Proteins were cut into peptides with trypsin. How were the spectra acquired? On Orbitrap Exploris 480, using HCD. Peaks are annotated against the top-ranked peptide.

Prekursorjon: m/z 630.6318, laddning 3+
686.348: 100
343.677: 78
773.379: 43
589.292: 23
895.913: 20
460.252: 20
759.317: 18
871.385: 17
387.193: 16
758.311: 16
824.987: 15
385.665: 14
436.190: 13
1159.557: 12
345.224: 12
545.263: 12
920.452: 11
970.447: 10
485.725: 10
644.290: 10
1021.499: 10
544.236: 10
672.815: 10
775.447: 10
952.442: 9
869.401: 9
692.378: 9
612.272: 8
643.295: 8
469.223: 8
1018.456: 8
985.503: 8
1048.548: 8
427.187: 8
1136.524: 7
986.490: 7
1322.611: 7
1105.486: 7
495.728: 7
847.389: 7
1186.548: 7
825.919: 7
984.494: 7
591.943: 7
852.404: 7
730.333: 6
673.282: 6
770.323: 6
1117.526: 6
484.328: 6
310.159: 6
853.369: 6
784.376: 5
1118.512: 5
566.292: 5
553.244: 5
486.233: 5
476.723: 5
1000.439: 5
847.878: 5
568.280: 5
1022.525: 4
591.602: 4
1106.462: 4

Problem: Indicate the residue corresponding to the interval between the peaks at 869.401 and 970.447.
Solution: Between the peaks lies a gap of 101.046, matching threonine (T), for which the residue mass is 101.048.

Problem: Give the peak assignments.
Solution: 343.677 -> y6++; 345.224 -> y3; 387.193 -> y7++; 460.252 -> y4; 469.223 -> internal PFSH; 476.723 -> b8-H2O++; 485.725 -> b8++; 568.280 -> b5; 589.292 -> y5; 686.348 -> y6; 730.333 -> y12++; 770.323 -> internal PFSHWD; 773.379 -> y7; 847.389 -> y14++; 869.401 -> b7; 895.913 -> y15++; 920.452 -> y8; 952.442 -> b8-H2O; 970.447 -> b8; 1021.499 -> y9; 1117.526 -> b9; 1118.512 -> y10-H2O; 1136.524 -> y10; 1186.548 -> b10-H2O; 1322.611 -> y11

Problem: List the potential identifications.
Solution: VPFSHWDTFSPEDVAR (0.99)

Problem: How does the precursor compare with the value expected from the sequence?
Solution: Compared with the calculated m/z (630.6321), the error amounts to -0.4 ppm.

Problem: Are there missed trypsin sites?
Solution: No site was missed.

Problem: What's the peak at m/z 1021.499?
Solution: m/z 1021.499 is identified as y9, representing the last 9 residues (TFSPEDVAR), charge 1+.

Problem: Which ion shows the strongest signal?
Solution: That's y6 at m/z 686.348, in other words the last 6 residues (PEDVAR), charge 1+.